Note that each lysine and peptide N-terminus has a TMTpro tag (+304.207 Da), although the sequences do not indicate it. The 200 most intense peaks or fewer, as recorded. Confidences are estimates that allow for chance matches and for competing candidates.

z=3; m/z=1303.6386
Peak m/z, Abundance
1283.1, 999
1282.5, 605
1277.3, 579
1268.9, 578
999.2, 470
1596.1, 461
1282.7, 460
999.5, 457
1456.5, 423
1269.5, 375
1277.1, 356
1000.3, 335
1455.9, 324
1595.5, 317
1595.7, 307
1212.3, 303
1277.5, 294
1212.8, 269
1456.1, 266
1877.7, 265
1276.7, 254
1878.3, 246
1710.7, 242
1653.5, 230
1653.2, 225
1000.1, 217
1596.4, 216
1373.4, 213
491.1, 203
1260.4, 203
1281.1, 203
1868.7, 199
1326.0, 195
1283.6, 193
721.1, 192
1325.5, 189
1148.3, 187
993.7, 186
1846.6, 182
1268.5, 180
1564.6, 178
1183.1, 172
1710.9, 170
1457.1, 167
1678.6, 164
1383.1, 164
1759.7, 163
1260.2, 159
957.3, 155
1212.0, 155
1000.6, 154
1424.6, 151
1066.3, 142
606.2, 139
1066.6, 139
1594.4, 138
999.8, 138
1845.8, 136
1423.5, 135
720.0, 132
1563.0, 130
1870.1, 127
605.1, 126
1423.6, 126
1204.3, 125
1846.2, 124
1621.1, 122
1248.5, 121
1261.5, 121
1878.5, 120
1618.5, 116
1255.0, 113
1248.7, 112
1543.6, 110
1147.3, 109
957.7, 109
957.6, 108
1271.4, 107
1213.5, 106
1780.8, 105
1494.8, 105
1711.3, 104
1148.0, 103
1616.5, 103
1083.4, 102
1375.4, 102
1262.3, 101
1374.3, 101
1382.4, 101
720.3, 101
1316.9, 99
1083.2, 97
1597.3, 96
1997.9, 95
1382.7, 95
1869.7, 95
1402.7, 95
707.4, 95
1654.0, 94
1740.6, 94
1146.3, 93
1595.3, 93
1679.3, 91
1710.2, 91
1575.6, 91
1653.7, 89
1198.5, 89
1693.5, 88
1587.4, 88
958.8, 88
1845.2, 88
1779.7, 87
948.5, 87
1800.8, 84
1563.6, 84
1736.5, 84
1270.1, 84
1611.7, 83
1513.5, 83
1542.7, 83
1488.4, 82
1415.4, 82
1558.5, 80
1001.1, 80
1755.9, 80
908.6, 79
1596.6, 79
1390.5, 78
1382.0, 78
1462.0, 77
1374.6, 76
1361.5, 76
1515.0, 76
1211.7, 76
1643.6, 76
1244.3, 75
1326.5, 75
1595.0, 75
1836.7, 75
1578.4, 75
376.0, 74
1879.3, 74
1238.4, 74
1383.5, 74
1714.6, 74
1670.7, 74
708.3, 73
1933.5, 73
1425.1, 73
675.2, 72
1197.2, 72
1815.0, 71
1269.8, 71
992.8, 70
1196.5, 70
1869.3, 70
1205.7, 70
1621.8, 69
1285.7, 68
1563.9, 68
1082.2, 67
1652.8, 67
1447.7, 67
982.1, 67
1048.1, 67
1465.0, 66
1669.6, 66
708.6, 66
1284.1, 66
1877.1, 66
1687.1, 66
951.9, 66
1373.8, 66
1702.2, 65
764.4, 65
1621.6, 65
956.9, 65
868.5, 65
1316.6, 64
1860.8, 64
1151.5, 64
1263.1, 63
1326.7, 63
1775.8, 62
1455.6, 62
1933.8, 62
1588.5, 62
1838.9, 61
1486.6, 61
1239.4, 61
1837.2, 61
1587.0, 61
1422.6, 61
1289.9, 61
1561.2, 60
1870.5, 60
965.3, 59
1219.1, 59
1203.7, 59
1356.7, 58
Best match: ADN[Deamidated]NFNKEQQNAFYEILNM[Oxidation]PNLNEEQR [45%]; alternatively ADNN[Deamidated]FNKEQQNAFYEILNM[Oxidation]PNLNEEQR [25%]; alternatively ADNNFN[Deamidated]KEQQNAFYEILNM[Oxidation]PNLNEEQR [5%]
Precursor neutral mass: 3907.894 Da
Assignments, taking the likeliest candidate:
- y5, 675.2
- y8, 999.5
- y9, 1146.3
- y12, 1486.6
- y16(2+), 999.2
- y20(2+), 1248.7
- y21(2+), 1465.0
- y23(2+), 1595.5
- y25(2+), 1710.2
- b2, 491.1
- b3, 606.2
- b4, 720.3
- b7(2+), 707.4
- b8, 1542.7
- b13(2+), 1066.3
- b15(2+), 1212.3
- b16(2+), 1268.9
- b17(2+), 1325.5
- b18(2+), 1382.4
- b19(2+), 1455.9
- y11-NH3, 1356.7
- y10 or b16-NH3(2+), 1260.4
- b18-H2O(2+) or y11, 1373.4

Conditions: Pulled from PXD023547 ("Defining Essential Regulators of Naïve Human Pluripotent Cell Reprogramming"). The sample originates from Homo sapiens. Conditions of this sample: material: pluripotent stem cell chromatin; extract: anti-PCGF3+5 chromatin immunoprecipitation (RIME). Digest: trypsin. Acquired on Orbitrap Fusion Lumos with CID. MS2 resolution: low (0.5 m/z tolerance).